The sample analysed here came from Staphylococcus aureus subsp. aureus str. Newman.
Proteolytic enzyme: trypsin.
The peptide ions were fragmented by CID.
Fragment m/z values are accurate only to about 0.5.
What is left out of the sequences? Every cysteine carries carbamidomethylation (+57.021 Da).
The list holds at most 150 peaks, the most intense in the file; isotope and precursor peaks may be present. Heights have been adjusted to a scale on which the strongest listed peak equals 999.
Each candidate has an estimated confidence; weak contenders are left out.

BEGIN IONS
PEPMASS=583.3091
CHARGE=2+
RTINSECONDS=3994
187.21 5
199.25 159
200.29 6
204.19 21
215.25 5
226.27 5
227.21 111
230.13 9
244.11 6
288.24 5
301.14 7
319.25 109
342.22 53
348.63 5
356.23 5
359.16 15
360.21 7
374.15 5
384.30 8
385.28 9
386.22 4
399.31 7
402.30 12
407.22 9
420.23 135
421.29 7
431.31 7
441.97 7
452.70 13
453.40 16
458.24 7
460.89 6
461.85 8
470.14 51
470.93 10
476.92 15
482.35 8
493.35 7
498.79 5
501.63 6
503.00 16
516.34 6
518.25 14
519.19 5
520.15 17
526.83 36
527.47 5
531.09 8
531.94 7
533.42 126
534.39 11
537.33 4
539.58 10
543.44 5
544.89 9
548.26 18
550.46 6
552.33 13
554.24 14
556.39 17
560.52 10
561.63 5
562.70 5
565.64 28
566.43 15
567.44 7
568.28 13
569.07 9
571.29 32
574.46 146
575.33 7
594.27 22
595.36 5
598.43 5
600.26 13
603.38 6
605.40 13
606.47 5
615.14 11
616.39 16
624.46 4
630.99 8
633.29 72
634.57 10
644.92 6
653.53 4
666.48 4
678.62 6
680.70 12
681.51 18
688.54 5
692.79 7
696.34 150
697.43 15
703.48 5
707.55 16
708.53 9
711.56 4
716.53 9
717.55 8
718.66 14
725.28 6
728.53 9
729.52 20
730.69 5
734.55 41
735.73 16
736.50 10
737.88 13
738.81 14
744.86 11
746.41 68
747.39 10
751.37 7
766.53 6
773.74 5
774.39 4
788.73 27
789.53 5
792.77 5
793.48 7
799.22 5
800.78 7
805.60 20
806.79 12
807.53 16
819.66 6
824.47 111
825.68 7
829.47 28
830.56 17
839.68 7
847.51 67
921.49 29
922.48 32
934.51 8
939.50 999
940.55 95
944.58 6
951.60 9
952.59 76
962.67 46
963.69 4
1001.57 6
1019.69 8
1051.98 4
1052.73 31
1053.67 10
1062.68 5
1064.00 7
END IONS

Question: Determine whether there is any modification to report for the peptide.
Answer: None.

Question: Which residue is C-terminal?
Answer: Residue: lysine (K).

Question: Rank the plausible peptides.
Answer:
1. ILDKYGDDVK | near certain

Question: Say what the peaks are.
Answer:
ion	m/z
y5	533.42
y6	696.34
y7	824.47
y8	939.50
y9^2	526.83
b2	227.21
b3	342.22
b5	633.29
y8-H2O	921.49
y8-NH3	922.48
a2	199.25
prec-H2O^2	574.46
y5 13C	534.39
y6 13C	697.43
y8 13C	940.55

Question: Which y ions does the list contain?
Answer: y5, y6, y7, y8 and y9.

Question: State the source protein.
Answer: Aminoglycoside nucleotidyltransferase (4') (knt, P05057), residues 23 to 32; the same sequence is also encoded elsewhere (other genes: 3).

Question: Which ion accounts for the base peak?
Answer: The ion at m/z 939.50 is y8, corresponding to the last 8 residues (DKYGDDVK), charge 1+.